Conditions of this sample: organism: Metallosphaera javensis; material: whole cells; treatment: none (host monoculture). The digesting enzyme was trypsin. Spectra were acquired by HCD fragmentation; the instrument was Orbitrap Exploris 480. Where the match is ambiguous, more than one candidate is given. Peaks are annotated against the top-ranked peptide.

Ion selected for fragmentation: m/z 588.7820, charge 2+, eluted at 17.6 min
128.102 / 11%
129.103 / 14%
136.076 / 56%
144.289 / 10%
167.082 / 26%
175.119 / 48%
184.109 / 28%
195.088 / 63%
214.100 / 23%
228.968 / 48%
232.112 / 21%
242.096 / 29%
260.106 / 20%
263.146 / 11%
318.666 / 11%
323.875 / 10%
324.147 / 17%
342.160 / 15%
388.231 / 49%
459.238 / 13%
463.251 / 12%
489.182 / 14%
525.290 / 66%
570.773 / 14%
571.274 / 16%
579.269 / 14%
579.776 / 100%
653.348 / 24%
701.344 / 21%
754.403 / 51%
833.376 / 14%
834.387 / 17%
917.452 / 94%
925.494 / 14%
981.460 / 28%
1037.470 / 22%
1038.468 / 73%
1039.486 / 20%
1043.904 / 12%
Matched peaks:
m/z 136.076: immonium Y
m/z 175.119: y1
m/z 195.088: HG internal
m/z 232.112: a2
m/z 242.096: b2-H2O
m/z 260.106: b2
m/z 263.146: y5^2
m/z 318.666: y6-NH3^2
m/z 388.231: y4
m/z 459.238: y8^2
m/z 525.290: y5
m/z 579.776: precursor-H2O^2
m/z 653.348: y6
m/z 754.403: y7
m/z 917.452: y8
Putative IDs: {"QMYTQHGGVR": "99%"}
Mods: none; Molecular formula: C49H77N17O15S; Theoretical neutral mass: 1175.5506 Da; Matched intensity: 57%; Bond coverage: 6 of 9; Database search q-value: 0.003